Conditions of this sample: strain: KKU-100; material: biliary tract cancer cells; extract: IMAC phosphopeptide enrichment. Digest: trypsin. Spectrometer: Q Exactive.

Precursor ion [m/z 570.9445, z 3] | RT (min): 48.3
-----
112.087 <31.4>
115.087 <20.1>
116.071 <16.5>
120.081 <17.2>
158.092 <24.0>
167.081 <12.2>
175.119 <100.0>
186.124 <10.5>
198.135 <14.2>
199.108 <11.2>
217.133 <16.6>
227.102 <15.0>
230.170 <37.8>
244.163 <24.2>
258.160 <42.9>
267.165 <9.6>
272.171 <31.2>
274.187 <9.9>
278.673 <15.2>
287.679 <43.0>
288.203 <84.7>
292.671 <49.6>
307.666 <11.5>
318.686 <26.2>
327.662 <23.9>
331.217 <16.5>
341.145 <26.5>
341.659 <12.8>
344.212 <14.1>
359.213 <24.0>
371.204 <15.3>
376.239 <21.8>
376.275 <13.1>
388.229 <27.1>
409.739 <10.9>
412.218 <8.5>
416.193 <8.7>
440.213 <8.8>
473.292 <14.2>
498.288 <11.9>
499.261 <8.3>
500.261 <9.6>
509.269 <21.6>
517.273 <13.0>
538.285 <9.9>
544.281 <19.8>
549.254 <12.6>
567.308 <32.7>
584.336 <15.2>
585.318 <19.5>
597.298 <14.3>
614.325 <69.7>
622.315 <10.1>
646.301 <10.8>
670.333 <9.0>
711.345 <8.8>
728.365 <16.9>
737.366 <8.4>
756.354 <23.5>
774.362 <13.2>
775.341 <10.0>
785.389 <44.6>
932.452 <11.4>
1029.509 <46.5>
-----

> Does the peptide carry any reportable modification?
Yes. Modification(s): a TMT 6/10/11-plex tag on the N-terminus and phosphorylation on S3.

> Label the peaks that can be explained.
mz,ion
175.119,y1
274.187,y2
388.229,y3
517.273,y4
614.325,y5
307.666,y5^2+
728.365,y6
785.389,y7
932.452,y8
1029.509,y9
359.213,b1
258.160,b2^2+
341.659,b3^2+
549.254,b7^2+
158.092,y1-NH3
371.204,y3-NH3
499.261,y4-H2O
597.298,y5-NH3
711.345,y6-NH3
498.288,b2-NH3
584.336,b3-H3PO4
292.671,b3-H3PO4^2+
500.261,b7-H3PO4^2+
670.333,b10-H3PO4^2+
331.217,a1
538.285,parent-H3PO4^3+
199.108,int. PE-CO
227.102,int. PE
341.145,int. NPE
416.193,int. PFGN
440.213,int. PENV
112.087,imm(R-NH3)
120.081,imm(F)
230.170,cleaved tag

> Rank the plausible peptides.
[TMT6plex]-ERS[Phospho]PFGNPENVR
P(correct): 0.99

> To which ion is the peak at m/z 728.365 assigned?
The peak at m/z 728.365 is assigned to y6, which represents the last 6 residues (NPENVR), charge 1+.

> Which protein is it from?
Dedicator of cytokinesis protein 6 (DOCK6, Q96HP0), residues 1341 to 1352.

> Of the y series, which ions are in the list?
y1, y2, y3, y4, y5, y6, y7, y8 and y9.